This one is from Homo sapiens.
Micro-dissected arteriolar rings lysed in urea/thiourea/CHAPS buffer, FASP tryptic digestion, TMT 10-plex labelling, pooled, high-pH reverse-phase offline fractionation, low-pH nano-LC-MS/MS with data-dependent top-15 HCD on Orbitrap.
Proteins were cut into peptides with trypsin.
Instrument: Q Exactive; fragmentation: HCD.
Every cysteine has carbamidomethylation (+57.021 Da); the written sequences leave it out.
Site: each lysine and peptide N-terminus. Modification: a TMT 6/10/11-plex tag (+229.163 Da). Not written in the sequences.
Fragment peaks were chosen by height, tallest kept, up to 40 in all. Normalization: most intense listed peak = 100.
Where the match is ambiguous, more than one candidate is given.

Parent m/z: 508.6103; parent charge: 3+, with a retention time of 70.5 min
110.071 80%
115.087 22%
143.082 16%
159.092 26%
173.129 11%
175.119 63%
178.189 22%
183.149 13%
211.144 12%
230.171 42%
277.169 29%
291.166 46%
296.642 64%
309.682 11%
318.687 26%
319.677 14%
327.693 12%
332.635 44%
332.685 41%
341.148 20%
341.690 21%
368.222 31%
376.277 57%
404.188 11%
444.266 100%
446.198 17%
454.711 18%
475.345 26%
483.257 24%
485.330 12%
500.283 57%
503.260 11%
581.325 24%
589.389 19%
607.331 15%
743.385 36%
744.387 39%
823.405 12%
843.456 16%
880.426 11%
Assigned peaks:
- y1+, 175.119
- y4+, 500.283
- y6+, 743.385
- b2+, 444.266
- b3+, 581.325
- b3++, 291.166
- b4++, 341.690
- y4-NH3+, 483.257
- b4-H2O++, 332.685
- int PL-CO, 183.149
- int PL, 211.144
- H immonium, 110.071
- W immonium, 159.092
- whole tag, 230.171
ID: VDHTVGWPLDR (99%)
Modifications: only the fixed ones
Elemental formula: C66[13C]4H107N18[15N]O19
Calculated mass: 1522.8095 Da
Intensity explained: 50%
From protein: Electron transfer flavoprotein-ubiquinone oxidoreductase, mitochondrial (ETFDH, Q16134)
Position in protein: 291-301
Protein's organism: Homo sapiens
Precursor neutral mass: 1522.809 Da